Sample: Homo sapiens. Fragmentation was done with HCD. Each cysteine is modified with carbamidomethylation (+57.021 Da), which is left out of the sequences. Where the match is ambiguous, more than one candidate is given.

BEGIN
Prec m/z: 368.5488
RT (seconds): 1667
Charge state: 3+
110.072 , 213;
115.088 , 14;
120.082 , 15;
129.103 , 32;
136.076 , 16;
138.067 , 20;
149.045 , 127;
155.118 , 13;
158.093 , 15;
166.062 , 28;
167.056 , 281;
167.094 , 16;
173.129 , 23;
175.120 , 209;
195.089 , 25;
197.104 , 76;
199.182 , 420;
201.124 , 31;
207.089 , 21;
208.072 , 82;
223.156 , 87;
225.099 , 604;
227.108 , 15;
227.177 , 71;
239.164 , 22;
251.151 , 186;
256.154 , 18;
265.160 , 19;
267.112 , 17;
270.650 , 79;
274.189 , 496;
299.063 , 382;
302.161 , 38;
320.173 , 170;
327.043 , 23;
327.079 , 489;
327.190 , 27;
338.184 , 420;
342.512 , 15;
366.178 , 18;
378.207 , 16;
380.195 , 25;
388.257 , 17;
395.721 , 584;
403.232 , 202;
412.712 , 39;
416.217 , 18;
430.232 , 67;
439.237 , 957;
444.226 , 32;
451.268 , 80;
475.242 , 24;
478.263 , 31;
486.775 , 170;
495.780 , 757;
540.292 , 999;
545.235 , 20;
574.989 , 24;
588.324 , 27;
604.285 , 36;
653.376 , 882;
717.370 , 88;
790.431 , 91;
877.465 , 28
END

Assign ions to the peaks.
175.120 [y1 +R], 274.189 [y2 +V], 403.232 [y3 +E], 540.292 [y4 +H], 270.650 [y4²⁺], 653.376 [y5 +L], 327.190 [y5²⁺], 790.431 [y6 +H], 395.721 [y6²⁺], 877.465 [y7 +S], 439.237 [y7²⁺], 495.780 [y8²⁺ +L], 227.177 [b2 +IL], 451.268 [b4 +SH], 158.093 [y1-NH3], 430.232 [y7-H2O²⁺], 486.775 [y8-H2O²⁺], 199.182 [a2], 173.129 [LS-CO internal], 197.104 [SH-CO internal], 201.124 [LS internal], 207.089 [SH-H2O internal], 223.156 [HL-CO internal], 225.099 [SH internal], 251.151 [HL internal], 267.112 [HE internal], 320.173 [LSH-H2O internal], 338.184 [LSH internal], 366.178 [HEV internal], 380.195 [LHE internal], 475.242 [SHLH internal], 110.072 [Imm-H]

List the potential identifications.
1. ILSHLHEVR (0.99)

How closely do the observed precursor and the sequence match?
We calculate m/z 368.5489, so the error is -0.1 ppm.

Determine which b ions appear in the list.
b2 and b4.

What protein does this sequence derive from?
Carbonic anhydrase 14 (CA14, Q9ULX7), residues 177 to 185.

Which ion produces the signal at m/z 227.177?
The signal at m/z 227.177 corresponds to b2, namely the first 2 residues (IL), charge 1+.